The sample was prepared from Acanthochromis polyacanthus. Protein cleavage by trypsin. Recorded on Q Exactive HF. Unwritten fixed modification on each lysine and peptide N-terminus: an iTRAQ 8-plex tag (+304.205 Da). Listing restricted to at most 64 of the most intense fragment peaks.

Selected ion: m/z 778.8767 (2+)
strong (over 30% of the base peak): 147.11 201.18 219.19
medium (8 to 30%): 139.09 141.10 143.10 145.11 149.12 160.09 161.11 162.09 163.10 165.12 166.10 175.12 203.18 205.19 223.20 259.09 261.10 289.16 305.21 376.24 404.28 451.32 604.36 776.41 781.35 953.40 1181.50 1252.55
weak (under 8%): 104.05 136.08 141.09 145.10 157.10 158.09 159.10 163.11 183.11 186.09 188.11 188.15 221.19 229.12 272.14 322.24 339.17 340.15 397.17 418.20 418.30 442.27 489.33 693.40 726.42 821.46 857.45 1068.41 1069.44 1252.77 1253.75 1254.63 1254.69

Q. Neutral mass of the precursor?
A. Neutral mass: 1555.739 Da; formula: (m/z − 1.00728) × 2.

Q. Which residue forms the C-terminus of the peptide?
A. Arginine (R).

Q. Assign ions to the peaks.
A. y1-17 = 158.09; y1 = 175.12; y2-17 = 272.14; y2 = 289.16; whole tag = 305.21; b1 = 376.24; y3 = 418.20; b2 = 489.33; b3 = 604.36; b5 = 776.41; y6 = 781.35; y8 = 953.40; y9 = 1068.41; y10 = 1181.50

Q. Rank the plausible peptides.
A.
1) ALDGDFSEENR (confidence 0.99)

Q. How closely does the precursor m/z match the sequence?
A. A theoretical m/z of 778.8783 puts the error at -2.1 ppm.

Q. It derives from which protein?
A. Talin 2b (A0A3Q1EKJ5), residues 1557 to 1567 (shared; other genes: 3).

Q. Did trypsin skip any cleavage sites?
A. No missed cleavages.